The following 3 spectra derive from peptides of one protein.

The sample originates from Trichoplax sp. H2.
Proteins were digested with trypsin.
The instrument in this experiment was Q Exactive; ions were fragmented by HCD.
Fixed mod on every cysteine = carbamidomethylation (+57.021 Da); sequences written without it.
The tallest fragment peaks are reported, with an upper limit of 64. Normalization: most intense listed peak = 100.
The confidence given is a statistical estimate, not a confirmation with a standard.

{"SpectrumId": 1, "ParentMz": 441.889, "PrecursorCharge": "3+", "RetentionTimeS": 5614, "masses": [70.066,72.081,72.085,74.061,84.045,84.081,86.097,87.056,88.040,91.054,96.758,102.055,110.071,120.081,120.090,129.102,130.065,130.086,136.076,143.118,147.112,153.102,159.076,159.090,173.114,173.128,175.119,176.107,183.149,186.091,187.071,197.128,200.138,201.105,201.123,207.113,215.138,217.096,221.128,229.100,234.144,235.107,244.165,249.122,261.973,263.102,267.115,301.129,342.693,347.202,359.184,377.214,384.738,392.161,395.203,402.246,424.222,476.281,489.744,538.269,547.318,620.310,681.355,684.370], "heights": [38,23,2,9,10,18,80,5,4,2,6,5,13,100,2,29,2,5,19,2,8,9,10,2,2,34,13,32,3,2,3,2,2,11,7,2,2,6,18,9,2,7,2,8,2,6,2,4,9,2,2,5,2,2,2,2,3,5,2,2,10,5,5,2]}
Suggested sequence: FTPMYHAVTTR [99%]
Peaks accounted for:
imm. F 120.08
imm. P 70.07
VT-CO internal 173.13
imm. V 72.08
imm. Y 136.08
a2 221.13
imm. H 110.07
y1 175.12
PM-CO internal 201.11
y5 547.32
y6^2+ 342.69
PM internal 229.10
imm. T 74.06
b2 249.12
VT internal 201.12
y3 377.21
y4 476.28
YH internal 301.13
y7^2+ 424.22
y9^2+ 538.27
y8^2+ 489.74
y6 684.37
y9^3+ 359.18
PMY internal 392.16

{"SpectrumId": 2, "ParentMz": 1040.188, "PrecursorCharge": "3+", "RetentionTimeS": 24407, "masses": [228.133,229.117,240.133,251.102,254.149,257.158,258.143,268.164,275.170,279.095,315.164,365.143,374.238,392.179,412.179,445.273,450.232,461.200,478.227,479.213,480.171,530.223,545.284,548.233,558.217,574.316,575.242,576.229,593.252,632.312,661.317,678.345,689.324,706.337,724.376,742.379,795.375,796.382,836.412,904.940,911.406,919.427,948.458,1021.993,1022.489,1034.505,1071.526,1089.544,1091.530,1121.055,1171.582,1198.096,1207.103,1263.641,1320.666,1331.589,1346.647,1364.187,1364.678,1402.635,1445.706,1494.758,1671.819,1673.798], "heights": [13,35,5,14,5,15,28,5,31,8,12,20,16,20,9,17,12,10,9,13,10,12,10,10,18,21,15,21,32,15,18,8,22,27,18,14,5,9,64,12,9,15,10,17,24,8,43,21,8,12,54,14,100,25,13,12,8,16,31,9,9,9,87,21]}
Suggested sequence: LDYSNIATVVFSHPPMGTVGLTEDEAVQK [99%]
Peaks accounted for:
y23^2+ 1207.10
y16 1671.82
y16^2+ 836.41
y22^2+ 1171.58
y20^2+ 1071.53
b2 229.12
b5 593.25
y2 275.17
y26^2+ isotope 1364.68
y2-NH3 258.14
b6 706.34
y24^2+ 1263.64
y19^2+ isotope 1022.49
y10 1089.54
b5-NH3 576.23
y5 574.32
YSN internal 365.14
b3 392.18
y4 445.27
y19^2+ 1021.99
y3 374.24
y26^2+ 1364.19
y8 919.43
y2-H2O 257.16
b5-H2O 575.24
y23-H2O^2+ 1198.10
YS internal 251.10
y25^2+ 1320.67
b4 479.21
NI internal 228.13
y17^2+ 904.94
SNI internal 315.16
y21^2+ 1121.06
b4-H2O 461.20
DYSN internal 480.17
y18^2+ 948.46
y27^2+ 1445.71
YSNI internal 478.23
precursor-NH3^3+ 1034.51
DY internal 279.10
a6 678.35

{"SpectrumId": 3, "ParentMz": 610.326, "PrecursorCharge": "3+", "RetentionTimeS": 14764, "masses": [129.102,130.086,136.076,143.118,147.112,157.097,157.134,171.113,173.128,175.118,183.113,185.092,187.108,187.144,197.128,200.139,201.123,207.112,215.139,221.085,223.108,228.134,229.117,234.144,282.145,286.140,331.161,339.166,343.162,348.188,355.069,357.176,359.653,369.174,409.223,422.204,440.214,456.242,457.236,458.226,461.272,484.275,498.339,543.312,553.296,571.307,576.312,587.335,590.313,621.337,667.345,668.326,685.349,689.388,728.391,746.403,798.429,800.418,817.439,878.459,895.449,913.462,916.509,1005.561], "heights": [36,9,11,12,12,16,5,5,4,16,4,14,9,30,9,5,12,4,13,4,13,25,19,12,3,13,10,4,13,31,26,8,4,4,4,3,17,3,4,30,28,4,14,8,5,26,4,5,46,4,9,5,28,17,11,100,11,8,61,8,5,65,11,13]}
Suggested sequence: SPTTAINLDVAGVELNSK [99%]
Peaks accounted for:
y7 746.40
b9 913.46
y8 817.44
y5 590.31
y1-H2O 129.10
y3 348.19
b5 458.23
y4 461.27
b7 685.35
b6 571.31
IN internal 228.13
LD internal 229.12
y6 689.39
b5-H2O 440.21
a2 157.10
b2 185.09
NLD internal 343.16
b3 286.14
y2 234.14
VA-CO internal 143.12
LD-CO internal 201.12
y1 147.11
y9 916.51
b8 798.43
y7-H2O 728.39
y3-NH3 331.16
y1-NH3 130.09
b7-H2O 667.35
a6 543.31
ELN internal 357.18
y8-NH3 800.42
b6-H2O 553.30
b9-H2O 895.45
b7-NH3 668.33
VA internal 171.11
IN-CO internal 200.14
b4-H2O 369.17
y8^2+ 409.22
PTTAI internal 484.28
ELN-H2O internal 339.17
INLD internal 456.24

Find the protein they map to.
Glutathione reductase (TRIADDRAFT_52087, B3RLQ8, Trichoplax adhaerens).

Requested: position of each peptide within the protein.
SPTTAINLDVAGVELNSK (272-289), LDYSNIATVVFSHPPMGTVGLTEDEAVQK (341-369), FTPMYHAVTTR (382-392).

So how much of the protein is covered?
Coverage by residue: 58 of 457 (13%).